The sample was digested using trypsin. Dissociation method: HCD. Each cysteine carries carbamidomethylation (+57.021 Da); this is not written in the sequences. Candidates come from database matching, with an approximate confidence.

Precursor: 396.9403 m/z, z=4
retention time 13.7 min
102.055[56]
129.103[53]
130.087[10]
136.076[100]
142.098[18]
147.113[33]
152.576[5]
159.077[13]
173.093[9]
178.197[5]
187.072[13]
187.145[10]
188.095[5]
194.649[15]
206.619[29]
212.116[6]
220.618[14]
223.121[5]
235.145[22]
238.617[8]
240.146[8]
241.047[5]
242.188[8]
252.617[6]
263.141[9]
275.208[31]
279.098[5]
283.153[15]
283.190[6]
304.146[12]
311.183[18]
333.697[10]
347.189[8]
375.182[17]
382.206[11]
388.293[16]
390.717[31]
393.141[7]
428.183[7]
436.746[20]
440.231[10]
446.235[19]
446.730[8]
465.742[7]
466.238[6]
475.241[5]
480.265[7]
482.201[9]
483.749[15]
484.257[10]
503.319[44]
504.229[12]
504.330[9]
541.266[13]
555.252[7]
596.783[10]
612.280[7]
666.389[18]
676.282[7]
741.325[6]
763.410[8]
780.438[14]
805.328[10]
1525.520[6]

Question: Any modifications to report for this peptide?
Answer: The answer is yes: oxidation on M1.

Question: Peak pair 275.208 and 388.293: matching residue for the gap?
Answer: Gap 113.085: leucine or isoleucine (L/I), residue mass 113.084.

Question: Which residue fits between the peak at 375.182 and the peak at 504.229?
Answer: The distance between the peaks is 129.047, which fits the residue mass of glutamate (E), 129.043.

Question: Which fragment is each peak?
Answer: {"Imm-E": 102.055, "y1-H2O": 129.103, "y1-NH3": 130.087, "Imm-Y": 136.076, "y1": 147.113, "b2++": 152.576, "internal GE-CO": 159.077, "internal GE": 187.072, "b3++": 188.095, "y3++": 194.649, "b2-CH4SO": 240.146, "internal IK": 242.188, "b4++": 252.617, "y2": 275.208, "internal YD": 279.098, "b2": 304.146, "b3-CH4SO": 311.183, "y5++": 333.697, "a3": 347.189, "b3": 375.182, "y6-NH3++": 382.206, "y3": 388.293, "y6++": 390.717, "internal NYD": 393.141, "y7-H2O++": 446.235, "y7-NH3++": 446.730, "y8-NH3++": 475.241, "y8++": 483.749, "y4": 503.319, "b4": 504.229, "y9++": 541.266, "b5-CH4SO": 555.252, "y10-H2O++": 596.783, "b6-CH4SO": 612.280, "y5": 666.389, "b6": 676.282, "y6-NH3": 763.410, "y6": 780.438, "b7": 805.328}

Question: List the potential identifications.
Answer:
* M[+15.9949]RAEDGENYDIKK (99%)

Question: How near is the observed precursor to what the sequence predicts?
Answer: The computed m/z is 396.9385; the error is therefore +4.5 ppm.

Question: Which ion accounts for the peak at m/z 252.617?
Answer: The m/z 252.617 peak is b4++, meaning the first 4 residues (MRAE), charge 2+.

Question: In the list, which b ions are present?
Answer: b2, b3, b4, b6 and b7.